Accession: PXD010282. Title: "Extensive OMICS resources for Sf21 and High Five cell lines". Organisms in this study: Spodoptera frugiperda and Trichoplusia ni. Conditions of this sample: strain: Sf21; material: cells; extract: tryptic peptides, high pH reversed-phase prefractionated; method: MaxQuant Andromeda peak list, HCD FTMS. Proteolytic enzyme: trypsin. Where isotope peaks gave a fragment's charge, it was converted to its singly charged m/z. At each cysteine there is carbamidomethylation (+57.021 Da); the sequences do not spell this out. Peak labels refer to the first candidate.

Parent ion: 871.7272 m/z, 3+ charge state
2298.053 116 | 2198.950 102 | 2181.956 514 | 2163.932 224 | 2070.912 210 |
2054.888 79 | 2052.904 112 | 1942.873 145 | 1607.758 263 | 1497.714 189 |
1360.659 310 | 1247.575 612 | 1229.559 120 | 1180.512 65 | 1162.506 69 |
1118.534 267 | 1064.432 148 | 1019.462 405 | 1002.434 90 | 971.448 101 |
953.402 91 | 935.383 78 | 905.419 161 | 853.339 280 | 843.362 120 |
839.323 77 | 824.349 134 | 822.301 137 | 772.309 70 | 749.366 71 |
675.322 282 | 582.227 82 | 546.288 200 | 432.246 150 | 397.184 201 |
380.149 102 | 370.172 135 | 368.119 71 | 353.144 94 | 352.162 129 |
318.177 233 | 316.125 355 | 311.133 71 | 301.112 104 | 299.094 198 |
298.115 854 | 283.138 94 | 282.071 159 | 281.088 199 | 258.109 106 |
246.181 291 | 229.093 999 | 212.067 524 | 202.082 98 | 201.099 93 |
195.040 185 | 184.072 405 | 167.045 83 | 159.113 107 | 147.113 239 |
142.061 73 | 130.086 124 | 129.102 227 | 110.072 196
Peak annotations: 147.113 is y1 +K, 246.181 is y2 +V, 432.246 is y4 +GE, 546.288 is y5 +N, 905.419 is y8 +TEE, 1019.462 is y9 +N, 1118.534 is y10 +V, 1247.575 is y11 +E, 1360.659 is y12 +I, 1497.714 is y13 +H, 749.366 is y13²⁺, 971.448 is y17²⁺, 2070.912 is y18 +E, 2298.053 is y20 +VQ, 229.093 is b2 +NN, 316.125 is b3 +S, 129.102 is y1-H2O, 130.086 is y1-NH3, 1002.434 is y9-NH3, 1229.559 is y11-H2O, 1607.758 is y14-H2O, 2052.904 is y18-H2O, 212.067 is b2-NH3, 298.115 is b3-H2O, 299.094 is b3-NH3, 397.184 is b4-H2O, 2163.932 is b19-H2O, 201.099 is a2, 184.072 is int. NS-H2O, 202.082 is int. NS, 258.109 is int. QE, 301.112 is int. ENG, 110.072 is H immonium
Top hit: NNSVQESNDQHIEVNTEENGEVK
Estimated confidence: confident, 99%
Molecular formula: C104H165N33O46
Precursor error: +0.4 ppm
Intensity explained: 67%
Bonds covered: 14 of 22
Protein: Protein KRI1 homolog (LOC118266411, A0A9R0D080)
Position in protein: 615-637
Species: Spodoptera frugiperda
Order not shown by the fragments: V4-Q5, S7-Q10, T16-E18, G20-E21